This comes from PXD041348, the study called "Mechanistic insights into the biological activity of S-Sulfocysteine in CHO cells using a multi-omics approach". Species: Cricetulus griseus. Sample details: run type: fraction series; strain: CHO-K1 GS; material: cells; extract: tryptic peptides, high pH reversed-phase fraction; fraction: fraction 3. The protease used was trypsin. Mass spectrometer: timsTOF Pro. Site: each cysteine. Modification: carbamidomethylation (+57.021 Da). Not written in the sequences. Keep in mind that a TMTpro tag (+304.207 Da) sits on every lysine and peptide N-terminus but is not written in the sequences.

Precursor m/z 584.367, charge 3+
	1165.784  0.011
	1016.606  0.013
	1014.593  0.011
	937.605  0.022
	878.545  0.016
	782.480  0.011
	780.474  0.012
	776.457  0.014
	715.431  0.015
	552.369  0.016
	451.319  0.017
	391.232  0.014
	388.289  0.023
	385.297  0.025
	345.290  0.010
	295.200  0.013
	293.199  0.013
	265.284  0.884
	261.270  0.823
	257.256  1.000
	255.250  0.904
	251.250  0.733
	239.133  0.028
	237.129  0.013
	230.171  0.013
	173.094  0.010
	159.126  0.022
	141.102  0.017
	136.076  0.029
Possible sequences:
* KAEVYTK (0.90)
Modified residues: only the fixed ones | Molecular formula: C62[13C]21H138N12[15N]6O21 | Matched intensity: 2% | Bond coverage: 5 of 6 | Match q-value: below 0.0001 | Observed mass: 1750.079 Da
Fragment assignments:
	1165.784  0.011 ?
	1016.606  0.013 ?
	1014.593  0.011 y6
	937.605  0.022 b3
	878.545  0.016 ?
	782.480  0.011 ?
	780.474  0.012 ?
	776.457  0.014 ?
	715.431  0.015 y3
	552.369  0.016 y2
	451.319  0.017 y1
	391.232  0.014 ?
	388.289  0.023 ?
	385.297  0.025 ?
	345.290  0.010 ?
	295.200  0.013 ?
	293.199  0.013 ?
	265.284  0.884 ?
	261.270  0.823 ?
	257.256  1.000 ?
	255.250  0.904 ?
	251.250  0.733 ?
	239.133  0.028 ?
	237.129  0.013 ?
	230.171  0.013 ?
	173.094  0.010 ?
	159.126  0.022 ?
	141.102  0.017 ?
	136.076  0.029 imm Y